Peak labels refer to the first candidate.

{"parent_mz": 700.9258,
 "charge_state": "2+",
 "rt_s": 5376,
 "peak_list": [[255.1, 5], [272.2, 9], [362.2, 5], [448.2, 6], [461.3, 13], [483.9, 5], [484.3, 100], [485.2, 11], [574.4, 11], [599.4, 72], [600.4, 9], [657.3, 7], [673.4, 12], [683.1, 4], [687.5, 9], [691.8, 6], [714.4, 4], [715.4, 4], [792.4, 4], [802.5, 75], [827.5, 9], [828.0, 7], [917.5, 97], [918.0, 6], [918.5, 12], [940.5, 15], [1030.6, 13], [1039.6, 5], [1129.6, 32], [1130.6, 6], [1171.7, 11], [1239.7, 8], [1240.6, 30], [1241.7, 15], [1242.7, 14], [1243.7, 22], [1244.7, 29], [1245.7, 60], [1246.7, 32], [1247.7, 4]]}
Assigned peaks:
484.3  y4
917.5  b6
802.5  b5
599.4  y5
1129.6  b8
940.5  y8
461.3  b2
1030.6  b7
574.4  b3
485.2  y4 13C
827.5  y7
272.2  y2
687.5  b4
600.4  y5 13C
691.8  p-H2O++
1130.6  b8 13C
1039.6  y9
255.1  y2-NH3
362.2  b1
714.4  y6
Candidates:
1. [TMTpro]-GVLLDDLVPR | 99%
Modifications: a TMTpro tag on the N-terminus; Monoisotopic mass: 1399.8360 Da; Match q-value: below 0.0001; From protein: AAA+ ATPase domain-containing protein (KY5_6468c, A0A291QJ01); Location: 8-17; Measured neutral mass: 1399.837 Da; Stretches of unproven order: P9-R10

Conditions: Sample species: Streptomyces formicae. Experimental condition: material: whole-cell biomass; medium: SFM agar; time: 5 days growth. Protease used: trypsin. Spectra were acquired by CID fragmentation; the instrument was Orbitrap Eclipse. Fragment tolerance: 0.5 m/z.